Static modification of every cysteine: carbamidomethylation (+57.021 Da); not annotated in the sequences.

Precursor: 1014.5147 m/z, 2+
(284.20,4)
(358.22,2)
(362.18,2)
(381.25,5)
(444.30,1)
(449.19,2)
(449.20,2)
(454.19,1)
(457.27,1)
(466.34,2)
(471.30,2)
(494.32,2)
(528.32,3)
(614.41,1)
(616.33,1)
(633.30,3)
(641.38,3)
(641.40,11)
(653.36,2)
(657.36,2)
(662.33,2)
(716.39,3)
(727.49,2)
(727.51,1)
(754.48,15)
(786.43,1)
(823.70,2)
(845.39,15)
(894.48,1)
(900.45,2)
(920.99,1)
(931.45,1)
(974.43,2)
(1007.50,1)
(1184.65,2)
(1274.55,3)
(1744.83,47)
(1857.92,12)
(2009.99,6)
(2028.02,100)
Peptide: GLLPLFLGENEPDALNCR
Reliability: 0.99
Share of listed intensity explained: 82%
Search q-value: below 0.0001
Order not shown by the fragments: G1-L2, L5-F6, G8-N10, P12-D13, A14-L15, N16-R18
Fragment matches:
449.19 → y3
633.30 → y5
845.39 → y7
974.43 → y8
1274.55 → y11
1744.83 → y15
1857.92 → y16
284.20 → b3
381.25 → b4
641.40 → b6
754.48 → b7
2028.02 → prec
528.32 → internal PLFLG
657.36 → internal PLFLGE

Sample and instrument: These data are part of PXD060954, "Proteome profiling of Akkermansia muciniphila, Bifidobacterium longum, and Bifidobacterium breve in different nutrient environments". Organism: Akkermansia muciniphila ATCC BAA-835. Sample details: strain: ATCC BAA-835; treatment: monoculture; medium: BHI base medium; material: cell pellet; time: 24 h. The protease here was trypsin. What were the spectra measured on? timsTOF Pro.